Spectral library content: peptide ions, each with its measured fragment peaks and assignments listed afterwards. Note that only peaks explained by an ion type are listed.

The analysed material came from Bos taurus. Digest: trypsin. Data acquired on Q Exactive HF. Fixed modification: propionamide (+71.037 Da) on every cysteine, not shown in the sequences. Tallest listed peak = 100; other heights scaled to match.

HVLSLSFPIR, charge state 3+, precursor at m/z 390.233
86.097 72 immonium L/I
110.071 17 immonium H
120.081 100 immonium F
175.119 20 y1
183.150 8 int. PI-CO
193.131 16 y3^2+
209.139 18 a2
211.143 5 int. PI
237.135 24 b2
288.200 10 y2
332.206 9 b3-H2O
350.216 7 b3
385.254 85 y3
419.237 17 b4-H2O
437.251 16 b4
532.323 14 y4
550.325 9 b5
619.356 28 y5
637.364 9 b6
Certainty: high, 99%